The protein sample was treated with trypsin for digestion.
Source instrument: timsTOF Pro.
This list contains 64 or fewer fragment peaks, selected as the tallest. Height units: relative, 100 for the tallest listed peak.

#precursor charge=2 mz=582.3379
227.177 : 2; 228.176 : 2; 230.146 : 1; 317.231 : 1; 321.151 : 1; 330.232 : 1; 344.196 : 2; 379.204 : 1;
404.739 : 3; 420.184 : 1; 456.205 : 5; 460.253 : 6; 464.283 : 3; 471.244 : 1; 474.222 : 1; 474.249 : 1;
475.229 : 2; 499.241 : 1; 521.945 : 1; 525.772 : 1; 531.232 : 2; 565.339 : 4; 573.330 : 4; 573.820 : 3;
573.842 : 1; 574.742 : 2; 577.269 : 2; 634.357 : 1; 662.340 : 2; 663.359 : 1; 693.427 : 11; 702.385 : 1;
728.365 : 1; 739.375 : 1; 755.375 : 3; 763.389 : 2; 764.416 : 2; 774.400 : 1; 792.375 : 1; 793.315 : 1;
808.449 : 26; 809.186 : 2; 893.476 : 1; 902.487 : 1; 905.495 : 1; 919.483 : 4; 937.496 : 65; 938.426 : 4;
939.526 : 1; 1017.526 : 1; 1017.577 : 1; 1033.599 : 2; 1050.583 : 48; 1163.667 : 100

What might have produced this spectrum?
IIEDKTFGLK (99%)

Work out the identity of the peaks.
227.18 (b2), 404.74 (y7++), 460.25 (y8-H2O++), 464.28 (y4), 471.24 (b4), 474.22 (internal EDKT), 565.34 (y5), 573.33 (precursor-H2O++), 573.82 (precursor-NH3++), 693.43 (y6), 808.45 (y7), 919.48 (y8-H2O), 937.50 (y8), 1017.58 (b9), 1050.58 (y9), 1163.67 (precursor)

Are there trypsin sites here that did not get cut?
1 skipped, after K5.

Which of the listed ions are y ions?
y4, y5, y6, y7, y8 and y9.

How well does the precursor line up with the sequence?
Theoretical m/z = 582.3372, thus error = +1.3 ppm.